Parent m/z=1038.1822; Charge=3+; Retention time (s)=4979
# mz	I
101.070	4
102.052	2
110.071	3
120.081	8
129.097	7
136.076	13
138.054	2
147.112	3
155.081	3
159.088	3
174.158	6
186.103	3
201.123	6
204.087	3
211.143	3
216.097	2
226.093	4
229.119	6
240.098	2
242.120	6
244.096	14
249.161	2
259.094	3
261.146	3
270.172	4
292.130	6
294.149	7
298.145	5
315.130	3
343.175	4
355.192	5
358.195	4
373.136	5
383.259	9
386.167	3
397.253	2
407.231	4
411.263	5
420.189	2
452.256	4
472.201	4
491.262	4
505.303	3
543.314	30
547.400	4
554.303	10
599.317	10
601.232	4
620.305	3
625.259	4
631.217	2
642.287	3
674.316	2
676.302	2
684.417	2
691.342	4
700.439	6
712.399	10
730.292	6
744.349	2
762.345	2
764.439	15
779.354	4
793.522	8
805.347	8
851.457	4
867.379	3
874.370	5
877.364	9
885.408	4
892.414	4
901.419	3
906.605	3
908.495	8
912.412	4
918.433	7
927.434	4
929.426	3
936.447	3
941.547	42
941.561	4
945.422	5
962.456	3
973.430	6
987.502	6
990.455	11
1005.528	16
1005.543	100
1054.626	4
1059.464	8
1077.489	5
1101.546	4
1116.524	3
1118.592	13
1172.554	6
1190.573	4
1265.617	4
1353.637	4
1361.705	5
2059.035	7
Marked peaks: y1 at 147.112; y2 at 294.149; y3 at 407.231; y4 at 554.303; y6 at 764.439; y7 at 851.457; y8 at 908.495; y9 at 1005.543; y12 at 1361.705; y20++ at 1118.592; b2 at 229.119; b4 at 472.201; b6 at 730.292; b7 at 877.364; b8 at 990.455; b9 at 1077.489; b10 at 1190.573; b11 at 1353.637; y6-CH4SO at 700.439; y9-CH4SO at 941.547; y10-CH4SO at 1054.626; b8-NH3 at 973.430; b9-H2O at 1059.464; b10-H2O at 1172.554; a2 at 201.123; a8 at 962.456; internal PG at 155.081; internal IP at 211.143; internal EE at 259.094; internal YQ at 292.130; internal ANE at 315.130; internal ENE at 373.136; internal AANE at 386.167; internal YQQ at 420.189; internal PGSPIF at 599.317; Imm-Q at 101.070; Imm-F at 120.081; Imm-Y at 136.076
Plausible peptides:
#1 VENEEEFLSLYQQAANEIPGSPIFIM[Oxidation]K (prob. 0.99)
PTMs: oxidation on M26 | Mass error: +4.4 ppm | Bonds covered: 17 of 26 | Order not fixed by the main ion series: V1-E2, N3-E4, Q12-A15, N16-I18, P22-I23

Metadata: The protease used was trypsin.